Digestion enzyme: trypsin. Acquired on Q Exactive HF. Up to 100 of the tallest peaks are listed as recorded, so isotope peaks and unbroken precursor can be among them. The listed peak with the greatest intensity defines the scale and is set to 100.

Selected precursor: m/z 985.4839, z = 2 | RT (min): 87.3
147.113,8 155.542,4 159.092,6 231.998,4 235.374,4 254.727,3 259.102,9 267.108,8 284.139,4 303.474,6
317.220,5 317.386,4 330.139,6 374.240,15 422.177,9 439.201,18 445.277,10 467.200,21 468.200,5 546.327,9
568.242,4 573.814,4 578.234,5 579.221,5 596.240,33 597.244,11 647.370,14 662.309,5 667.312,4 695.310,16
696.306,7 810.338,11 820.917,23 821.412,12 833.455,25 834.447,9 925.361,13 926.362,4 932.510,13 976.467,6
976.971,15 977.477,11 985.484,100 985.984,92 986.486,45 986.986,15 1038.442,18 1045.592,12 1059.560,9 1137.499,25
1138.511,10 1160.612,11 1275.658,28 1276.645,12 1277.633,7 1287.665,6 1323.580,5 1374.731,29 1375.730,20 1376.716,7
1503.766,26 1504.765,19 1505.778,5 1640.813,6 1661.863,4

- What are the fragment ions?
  [(147.113, "y1 +K"), (317.220, "y3 +GI"), (374.240, "y4 +G"), (445.277, "y5 +A"), (546.327, "y6 +T"), (647.370, "y7 +T"), (833.455, "y8 +W"), (932.510, "y9 +V"), (1045.592, "y10 +I"), (1160.612, "y11 +D"), (1275.658, "y12 +D"), (1374.731, "y13 +V"), (1503.766, "y14 +E"), (1640.813, "y15 +H"), (820.917, "y15^2+"), (259.102, "b3 +SGN"), (330.139, "b4 +A"), (467.200, "b5 +H"), (596.240, "b6 +E"), (695.310, "b7 +V"), (810.338, "b8 +D"), (925.361, "b9 +D"), (1038.442, "b10 +I"), (1137.499, "b11 +V"), (1323.580, "b12 +W"), (662.309, "b12^2+"), (578.234, "b6-H2O"), (579.221, "b6-NH3"), (439.201, "a5"), (568.242, "a6"), (667.312, "a7"), (976.467, "p-H2O^2+"), (976.971, "p-NH3^2+"), (985.484, "p^2+"), (267.108, "internal HE"), (159.092, "imm(W)"), (468.200, "b5 iso1"), (597.244, "b6 iso1"), (821.412, "y15^2+ iso1"), (926.362, "b9 iso1"), (977.477, "p-NH3^2+ iso1"), (985.984, "p^2+ iso1"), (986.486, "p^2+ iso2"), (986.986, "p^2+ iso3"), (1138.511, "b11 iso1"), (1375.730, "y13 iso1"), (1504.765, "y14 iso1"), (1505.778, "y14 iso2")]

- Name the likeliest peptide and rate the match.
  SGNAHEVDDIVWTTAGGIK - very strong, 99%

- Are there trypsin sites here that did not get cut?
  None present.

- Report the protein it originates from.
  Iron(III) dicitrate transporter binding lipoprotein (BATR1942_01785, A0ABN3Z772), residues 290 to 308.

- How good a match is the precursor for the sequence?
  The calculated value is m/z 985.4843, and the resulting error is -0.4 ppm.